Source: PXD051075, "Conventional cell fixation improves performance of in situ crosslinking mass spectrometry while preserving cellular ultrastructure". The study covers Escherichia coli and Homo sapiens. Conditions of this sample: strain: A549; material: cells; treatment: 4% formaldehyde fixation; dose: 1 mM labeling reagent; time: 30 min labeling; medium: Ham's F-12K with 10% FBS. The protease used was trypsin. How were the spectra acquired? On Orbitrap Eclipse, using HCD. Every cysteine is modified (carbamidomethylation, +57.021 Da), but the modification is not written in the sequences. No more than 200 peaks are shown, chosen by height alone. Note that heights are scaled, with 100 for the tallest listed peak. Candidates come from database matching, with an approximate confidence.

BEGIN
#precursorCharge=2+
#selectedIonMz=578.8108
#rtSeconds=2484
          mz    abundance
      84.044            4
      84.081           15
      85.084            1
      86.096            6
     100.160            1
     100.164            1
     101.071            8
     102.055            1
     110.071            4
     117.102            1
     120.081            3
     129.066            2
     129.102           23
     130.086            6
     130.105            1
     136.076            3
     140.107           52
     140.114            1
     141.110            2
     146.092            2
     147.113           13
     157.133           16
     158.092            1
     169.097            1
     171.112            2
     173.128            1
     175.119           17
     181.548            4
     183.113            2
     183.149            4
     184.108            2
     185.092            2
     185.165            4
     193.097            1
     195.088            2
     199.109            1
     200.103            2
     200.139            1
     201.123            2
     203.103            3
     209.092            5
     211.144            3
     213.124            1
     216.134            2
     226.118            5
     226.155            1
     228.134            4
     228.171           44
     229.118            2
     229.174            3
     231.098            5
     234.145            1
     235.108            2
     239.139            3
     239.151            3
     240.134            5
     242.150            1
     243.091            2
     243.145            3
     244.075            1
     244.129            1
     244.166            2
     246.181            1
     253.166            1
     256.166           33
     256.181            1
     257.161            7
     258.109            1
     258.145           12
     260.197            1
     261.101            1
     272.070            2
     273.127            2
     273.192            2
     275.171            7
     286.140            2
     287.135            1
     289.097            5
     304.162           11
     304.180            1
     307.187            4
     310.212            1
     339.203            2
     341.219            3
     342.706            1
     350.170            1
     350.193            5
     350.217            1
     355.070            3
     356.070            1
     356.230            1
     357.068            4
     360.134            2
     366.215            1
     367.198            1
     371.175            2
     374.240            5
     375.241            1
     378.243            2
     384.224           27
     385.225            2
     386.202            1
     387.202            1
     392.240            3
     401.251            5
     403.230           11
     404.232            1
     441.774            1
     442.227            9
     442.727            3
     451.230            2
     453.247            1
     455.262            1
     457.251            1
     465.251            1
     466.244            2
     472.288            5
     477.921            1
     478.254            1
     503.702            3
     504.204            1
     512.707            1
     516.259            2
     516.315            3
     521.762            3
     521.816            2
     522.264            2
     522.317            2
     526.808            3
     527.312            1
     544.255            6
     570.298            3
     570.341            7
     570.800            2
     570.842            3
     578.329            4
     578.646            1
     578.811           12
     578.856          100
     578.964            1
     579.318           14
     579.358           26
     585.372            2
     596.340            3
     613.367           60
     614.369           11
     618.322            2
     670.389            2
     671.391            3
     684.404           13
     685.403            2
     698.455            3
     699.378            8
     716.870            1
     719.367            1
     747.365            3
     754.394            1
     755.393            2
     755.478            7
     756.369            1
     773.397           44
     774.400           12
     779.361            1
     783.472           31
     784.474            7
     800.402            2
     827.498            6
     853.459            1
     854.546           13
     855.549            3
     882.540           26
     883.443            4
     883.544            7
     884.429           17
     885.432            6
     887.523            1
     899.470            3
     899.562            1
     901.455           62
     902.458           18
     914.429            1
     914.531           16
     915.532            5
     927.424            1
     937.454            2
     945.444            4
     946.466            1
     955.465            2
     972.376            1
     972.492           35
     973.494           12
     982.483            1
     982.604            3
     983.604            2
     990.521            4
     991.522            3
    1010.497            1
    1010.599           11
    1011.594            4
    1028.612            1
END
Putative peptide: K[+56.0262]AQCPIVER
How sure: high, 90%
Competing matches: none
PTMs: propionylation on K1
Formula: C49H85N15O15S
Precursor error: +0.0 ppm
Cleavages seen: 8 of 8
Organism: Homo sapiens
Order not fixed by the main ion series: none
Matched peaks: Imm-E-H2O at 84.04; Imm-L/I at 86.10; Imm-Q at 101.07; Imm-E at 102.06; a1 at 157.13; y1-NH3 at 158.09; y1 at 175.12; internal-PI-CO at 183.15; internal-AQ at 200.10; internal-VE-CO at 201.12; internal-PI at 211.14; a2 at 228.17; internal-VE at 229.12; a2 M+1 at 229.17; b2-NH3 at 239.14; b2 at 256.17; internal-QC-CO at 261.10; y2-NH3 at 287.14; internal-QC at 289.10; y2 at 304.16; y5++ at 307.19; internal-PIV at 310.21; a3 at 356.23; internal-AQC at 360.13; b3-H2O at 366.22; b3-NH3 at 367.20; internal-CPI at 371.18; b3 at 384.22; b3 M+1 at 385.23; y3-NH3 at 386.20; y3 at 403.23; y3 M+1 at 404.23; y7-H2O++ at 442.23; y7-H2O++ M+1 at 442.73; y7++ at 451.23; a4 at 516.26; y4 at 516.32; b4 at 544.26; precursor-NH3++ at 570.30; precursor-NH3++ M+1 at 570.80; precursor++ at 578.81; precursor++ M+1 at 579.32; y5-NH3 at 596.34; y5 at 613.37; y5 M+1 at 614.37; b6 at 754.39; y6-H2O at 755.39; y6-NH3 at 756.37; y6 at 773.40; y6 M+1 at 774.40; b7 at 853.46; y7-H2O at 883.44; y7-NH3 at 884.43; y7-NH3 M+1 at 885.43; y7 at 901.46; y7 M+1 at 902.46; y8-NH3 at 955.47; y8 at 972.49; y8 M+1 at 973.49